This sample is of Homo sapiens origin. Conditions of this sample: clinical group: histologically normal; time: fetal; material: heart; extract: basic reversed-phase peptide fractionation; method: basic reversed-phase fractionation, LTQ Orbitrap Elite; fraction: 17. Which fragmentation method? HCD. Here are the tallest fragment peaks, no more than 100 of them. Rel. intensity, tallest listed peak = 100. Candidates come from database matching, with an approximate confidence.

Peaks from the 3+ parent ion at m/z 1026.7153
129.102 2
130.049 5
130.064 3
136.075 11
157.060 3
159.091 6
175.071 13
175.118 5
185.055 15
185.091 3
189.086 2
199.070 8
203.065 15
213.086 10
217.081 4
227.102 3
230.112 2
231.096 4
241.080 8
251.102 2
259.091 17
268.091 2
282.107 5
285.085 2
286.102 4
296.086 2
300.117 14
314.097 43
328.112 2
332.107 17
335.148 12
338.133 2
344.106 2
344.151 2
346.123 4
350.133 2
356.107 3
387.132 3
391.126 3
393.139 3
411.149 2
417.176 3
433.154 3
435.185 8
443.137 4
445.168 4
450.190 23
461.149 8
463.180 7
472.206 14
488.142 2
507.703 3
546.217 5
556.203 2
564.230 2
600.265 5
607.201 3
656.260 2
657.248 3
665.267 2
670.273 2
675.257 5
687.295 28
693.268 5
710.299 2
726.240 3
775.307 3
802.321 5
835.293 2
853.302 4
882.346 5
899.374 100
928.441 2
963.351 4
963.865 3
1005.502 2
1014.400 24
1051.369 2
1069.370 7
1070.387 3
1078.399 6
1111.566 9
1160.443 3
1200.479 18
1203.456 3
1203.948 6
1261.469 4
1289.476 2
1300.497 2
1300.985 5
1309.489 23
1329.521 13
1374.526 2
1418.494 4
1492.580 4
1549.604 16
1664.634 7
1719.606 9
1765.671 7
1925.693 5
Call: DSEEPDSYTEC(cam)TDGYEWDPDSQHC(cam)R
Match confidence: 99%
Chemical formula: C125H172N34O54S2
Monoisotopic mass: 3077.1200 Da
From protein: EGF-containing fibulin-like extracellular matrix protein 2 (EFEMP2, O95967)
Location: 29-53
Residues the ladder does not order: D1-S2, P5-D6, S7-Y8, T9-E10
Ions assigned: [(175.118, "y1"), (335.148, "y2"), (472.206, "y3"), (600.265, "y4"), (687.295, "y5"), (344.151, "y5^2"), (802.321, "y6"), (899.374, "y7"), (450.190, "y7^2"), (1014.400, "y8"), (507.703, "y8^2"), (1200.479, "y9"), (1329.521, "y10"), (665.267, "y10^2"), (1492.580, "y11"), (1549.604, "y12"), (775.307, "y12^2"), (1664.634, "y13"), (1765.671, "y14"), (1925.693, "y15"), (963.351, "y15^2"), (1078.399, "y17^2"), (1203.456, "y19^2"), (1309.489, "y21^2"), (203.065, "b2"), (332.107, "b3"), (461.149, "b4"), (670.273, "y5-NH3"), (882.346, "y7-NH3"), (656.260, "y10-H2O^2"), (1300.985, "y21-NH3^2"), (185.055, "b2-H2O"), (314.097, "b3-H2O"), (443.137, "b4-H2O"), (175.071, "a2"), (433.154, "a4"), (185.091, "int. PD-CO"), (189.086, "int. SE-CO"), (199.070, "int. SE-H2O"), (213.086, "int. PD"), (217.081, "int. SE"), (227.102, "int. EP"), (231.096, "int. TE"), (241.080, "int. EE-H2O"), (251.102, "int. SY"), (259.091, "int. EE"), (282.107, "int. PDS-H2O"), (300.117, "int. PDS"), (328.112, "int. DPD"), (346.123, "int. SEE"), (350.133, "int. GYE"), (391.126, "int. TEC(cam)"), (463.180, "int. PDSY"), (564.230, "int. PDSYT"), (693.268, "int. PDSYTE"), (136.075, "Imm-Y"), (159.091, "Imm-W"), (1203.948, "y19^2+i")]